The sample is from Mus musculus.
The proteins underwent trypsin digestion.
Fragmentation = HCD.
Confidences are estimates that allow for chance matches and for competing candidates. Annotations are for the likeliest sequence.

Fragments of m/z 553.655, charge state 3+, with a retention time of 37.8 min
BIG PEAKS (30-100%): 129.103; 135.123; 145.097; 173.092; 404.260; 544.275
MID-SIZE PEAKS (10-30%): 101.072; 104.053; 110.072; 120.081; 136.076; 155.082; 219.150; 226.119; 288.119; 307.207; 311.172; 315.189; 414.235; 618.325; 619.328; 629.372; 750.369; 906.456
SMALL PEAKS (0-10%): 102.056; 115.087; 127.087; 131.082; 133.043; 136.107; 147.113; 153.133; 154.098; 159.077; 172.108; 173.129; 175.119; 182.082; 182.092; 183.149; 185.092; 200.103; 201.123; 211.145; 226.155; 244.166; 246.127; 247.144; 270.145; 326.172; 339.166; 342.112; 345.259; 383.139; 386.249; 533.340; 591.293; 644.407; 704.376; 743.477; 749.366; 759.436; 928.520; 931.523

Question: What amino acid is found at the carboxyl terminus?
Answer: Residue: lysine (K).

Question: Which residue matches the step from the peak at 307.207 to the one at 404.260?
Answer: The residue mass of proline (P) is 97.053, which matches the gap of 97.053.

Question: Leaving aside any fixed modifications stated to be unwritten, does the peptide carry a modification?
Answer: Yes, it has a heavy SILAC label on K6 and a heavy SILAC label on K16.

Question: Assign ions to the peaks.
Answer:
101.072  imm. Q
102.056  imm. E
135.123  y1-H2O
136.107  y1-NH3
145.097  a2
153.133  y1
155.082  b2-H2O
173.092  b2
288.119  b3
307.207  y3
315.189  y6^2
326.172  int DPI
345.259  int PIK(+6)
386.249  y4-H2O
404.260  y4
629.372  y6
644.407  int PIK(+6)VAE
928.520  y9
931.523  b9

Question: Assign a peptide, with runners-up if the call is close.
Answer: TADPIK(+6)VAEVPQPPGK(+6) (0.99)

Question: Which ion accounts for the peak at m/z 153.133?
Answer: The peak at m/z 153.133 comes from y1, that is, the last residue (K), charge 1+.

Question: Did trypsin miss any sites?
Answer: None.